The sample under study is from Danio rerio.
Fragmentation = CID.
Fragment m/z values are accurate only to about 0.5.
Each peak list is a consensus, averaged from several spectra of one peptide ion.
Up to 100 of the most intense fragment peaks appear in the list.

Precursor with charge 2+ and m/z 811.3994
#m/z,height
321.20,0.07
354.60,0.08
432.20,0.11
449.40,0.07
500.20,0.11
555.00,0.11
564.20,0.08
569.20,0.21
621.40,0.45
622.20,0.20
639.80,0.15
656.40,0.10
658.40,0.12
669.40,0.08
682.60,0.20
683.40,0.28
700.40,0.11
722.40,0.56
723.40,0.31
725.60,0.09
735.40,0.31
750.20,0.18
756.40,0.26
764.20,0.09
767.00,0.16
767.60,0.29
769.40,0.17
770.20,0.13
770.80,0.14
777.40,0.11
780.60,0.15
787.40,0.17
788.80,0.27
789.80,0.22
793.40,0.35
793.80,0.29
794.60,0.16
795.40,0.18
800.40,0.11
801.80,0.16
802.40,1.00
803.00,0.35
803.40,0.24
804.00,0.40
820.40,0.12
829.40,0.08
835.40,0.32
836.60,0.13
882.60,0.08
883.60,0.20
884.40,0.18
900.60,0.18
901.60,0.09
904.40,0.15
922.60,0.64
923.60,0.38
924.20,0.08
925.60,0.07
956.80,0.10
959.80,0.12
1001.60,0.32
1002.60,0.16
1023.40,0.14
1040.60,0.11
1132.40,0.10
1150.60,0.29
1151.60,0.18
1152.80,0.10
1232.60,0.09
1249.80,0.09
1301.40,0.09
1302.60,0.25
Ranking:
1. DGLSVDISLTGDQSSK: 0.99
Modifications: none; Monoisotopic mass: 1620.7843 Da; Share of listed intensity explained: 43%; Backbone bonds with an ion: 10 of 15
Peak labels: 321.20 (y3); 449.40 (y4); 564.20 (y5); 621.40 (y6); 700.40 (b7); 722.40 (y7); 723.40 (y7 M+1); 725.60 (y14^2+); 769.40 (b8-H2O); 787.40 (b8); 802.40 (prec-H2O^2+); 835.40 (y8); 836.60 (y8 M+1); 882.60 (b9-H2O); 900.60 (b9); 901.60 (b9 M+1); 922.60 (y9); 923.60 (y9 M+1); 1001.60 (b10); 1002.60 (b10 M+1); 1040.60 (b11-H2O); 1150.60 (y11); 1151.60 (y11 M+1); 1249.80 (y12)